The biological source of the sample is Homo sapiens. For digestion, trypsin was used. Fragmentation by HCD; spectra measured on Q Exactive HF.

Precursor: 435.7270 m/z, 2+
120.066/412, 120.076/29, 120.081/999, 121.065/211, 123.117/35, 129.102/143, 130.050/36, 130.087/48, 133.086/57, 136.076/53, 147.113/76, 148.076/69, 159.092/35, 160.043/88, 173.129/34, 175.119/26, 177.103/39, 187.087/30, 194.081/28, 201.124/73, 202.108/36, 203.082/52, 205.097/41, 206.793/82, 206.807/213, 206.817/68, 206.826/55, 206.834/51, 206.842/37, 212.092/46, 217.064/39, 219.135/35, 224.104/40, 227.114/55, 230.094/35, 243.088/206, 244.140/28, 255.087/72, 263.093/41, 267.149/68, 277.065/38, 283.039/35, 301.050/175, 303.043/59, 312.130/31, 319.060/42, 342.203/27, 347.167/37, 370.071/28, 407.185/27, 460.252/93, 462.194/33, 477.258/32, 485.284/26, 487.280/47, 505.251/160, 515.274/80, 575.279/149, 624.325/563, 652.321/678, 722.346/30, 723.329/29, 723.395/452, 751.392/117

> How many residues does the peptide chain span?
Its length is 8 residues.

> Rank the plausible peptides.
SRGFGFVT
How sure: 0.90
Not ruled out: none

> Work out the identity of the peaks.
120.066 (y1); 120.081 (imm F); 201.124 (y2-H2O); 219.135 (y2); 227.114 (b2-NH3); 244.140 (b2); 477.258 (a5); 505.251 (b5); 624.325 (a6); 652.321 (b6); 723.395 (a7); 751.392 (b7)